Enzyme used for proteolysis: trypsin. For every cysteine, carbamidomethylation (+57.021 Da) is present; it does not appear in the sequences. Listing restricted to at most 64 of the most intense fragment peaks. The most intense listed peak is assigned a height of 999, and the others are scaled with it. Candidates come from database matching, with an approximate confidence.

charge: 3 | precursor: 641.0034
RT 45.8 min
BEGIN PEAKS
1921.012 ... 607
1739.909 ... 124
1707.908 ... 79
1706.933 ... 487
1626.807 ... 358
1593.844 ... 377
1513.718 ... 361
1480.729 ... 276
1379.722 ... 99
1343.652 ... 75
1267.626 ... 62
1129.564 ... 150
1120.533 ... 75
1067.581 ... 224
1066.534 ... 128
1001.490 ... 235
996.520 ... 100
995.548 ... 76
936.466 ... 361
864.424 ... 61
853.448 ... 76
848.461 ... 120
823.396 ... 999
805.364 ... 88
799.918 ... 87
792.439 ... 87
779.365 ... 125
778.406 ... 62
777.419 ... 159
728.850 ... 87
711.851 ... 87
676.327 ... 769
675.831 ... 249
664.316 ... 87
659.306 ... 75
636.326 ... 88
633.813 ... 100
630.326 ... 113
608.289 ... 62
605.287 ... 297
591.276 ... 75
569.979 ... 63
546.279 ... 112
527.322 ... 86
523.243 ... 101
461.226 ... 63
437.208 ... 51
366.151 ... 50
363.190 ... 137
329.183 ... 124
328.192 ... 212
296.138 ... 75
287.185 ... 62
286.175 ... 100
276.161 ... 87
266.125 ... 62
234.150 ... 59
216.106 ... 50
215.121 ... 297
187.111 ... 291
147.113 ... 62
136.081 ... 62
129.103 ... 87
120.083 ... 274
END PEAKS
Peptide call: DVLLTLHQHLDLSSSDK, very high, 99%
PTMs: none | Molecular formula: C83H137N23O29 | Bond coverage: 11 of 16 | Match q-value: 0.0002 | Precursor neutral mass: 1919.988 Da
Marked peaks: 129.10 [y1-H2O], 147.11 [y1], 187.11 [a2], 328.19 [b3], 523.24 [y5], 633.81 [y11 2+], 636.33 [y6], 778.41 [b14-NH3 2+], 864.42 [y8], 1001.49 [y9], 1129.56 [y10], 1379.72 [y12], 1480.73 [y13], 1593.84 [y14], 1706.93 [y15], 1921.01 [precursor]